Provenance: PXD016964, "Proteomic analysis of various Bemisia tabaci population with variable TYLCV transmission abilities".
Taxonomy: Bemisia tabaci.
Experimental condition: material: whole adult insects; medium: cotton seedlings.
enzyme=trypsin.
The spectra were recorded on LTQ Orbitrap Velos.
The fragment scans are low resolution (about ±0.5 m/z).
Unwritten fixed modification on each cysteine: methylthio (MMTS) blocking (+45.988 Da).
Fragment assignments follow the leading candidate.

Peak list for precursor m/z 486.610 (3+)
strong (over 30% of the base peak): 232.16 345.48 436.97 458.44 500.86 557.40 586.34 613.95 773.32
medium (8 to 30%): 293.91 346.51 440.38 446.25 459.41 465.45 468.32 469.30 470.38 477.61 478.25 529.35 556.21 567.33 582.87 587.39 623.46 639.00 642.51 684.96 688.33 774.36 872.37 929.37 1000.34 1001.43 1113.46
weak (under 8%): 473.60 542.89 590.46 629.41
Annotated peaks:
* 232.16 = y2
* 293.91 = y6++
* 345.48 = y3
* 436.97 = b8++
* 440.38 = b4 or y4-H2O
* 458.44 = y4
* 459.41 = y4 M+1
* 465.45 = b9++
* 500.86 = b10++
* 529.35 = y5
* 557.40 = b11++
* 586.34 = y6
* 587.39 = y6 M+1
* 613.95 = b12++
* 623.46 = y12++
* 642.51 = b13++ or b6
* 773.32 = b7
* 774.36 = b7 M+1
* 872.37 = b8
* 929.37 = b9
* 1000.34 = b10
* 1001.43 = b10 M+1
* 1113.46 = b11
Peptide matches:
- VLVQSDMVGAIIGR, 99%
Modified residues: none | Molecular formula: C63H112N18O19S | Theoretical neutral mass: 1456.8072 Da | Share of listed intensity explained: 77% | Backbone bonds with an ion: 7 of 13 | Residues whose order the peaks leave open: V1-L2, V3-M7, G13-R14